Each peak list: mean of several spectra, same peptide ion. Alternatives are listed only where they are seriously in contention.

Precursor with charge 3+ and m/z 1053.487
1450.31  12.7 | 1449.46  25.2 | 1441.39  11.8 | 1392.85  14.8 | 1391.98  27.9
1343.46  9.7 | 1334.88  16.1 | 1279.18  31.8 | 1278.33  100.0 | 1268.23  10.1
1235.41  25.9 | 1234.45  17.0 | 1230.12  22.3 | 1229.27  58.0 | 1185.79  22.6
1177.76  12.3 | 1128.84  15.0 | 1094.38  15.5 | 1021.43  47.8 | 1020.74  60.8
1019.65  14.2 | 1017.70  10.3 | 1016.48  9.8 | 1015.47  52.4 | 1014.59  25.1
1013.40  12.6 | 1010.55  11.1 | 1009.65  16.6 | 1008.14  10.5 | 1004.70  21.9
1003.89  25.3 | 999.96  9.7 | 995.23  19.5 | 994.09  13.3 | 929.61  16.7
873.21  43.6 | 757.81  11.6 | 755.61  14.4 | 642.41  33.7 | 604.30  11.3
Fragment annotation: 642.41 y5; 755.61 y6; 757.81 y13 2+; 873.21 y15 2+; 929.61 y16 2+; 1094.38 y19 2+; 1177.76 y20 2+; 1234.45 y21 2+; 1278.33 y22 2+; 1334.88 y23 2+; 1391.98 y24 2+; 1449.46 y25 2+; 1015.47 y26 3+; 604.30 b5; 1128.84 y20-H3PO4 2+; 1185.79 y21-H3PO4 2+; 1229.27 y22-H3PO4 2+; 1020.74 parent-H3PO4 3+
Call: NFDNLSNS(+79.97)NSQITEMTNEQGVIPLREK (60%) or NFDNLSNSNS(+79.97)QITEMTNEQGVIPLREK (30%)

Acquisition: The sample was prepared from Plasmodium falciparum. Tandem mass spectra were obtained by CID. MS2 resolution: low (0.5 m/z tolerance).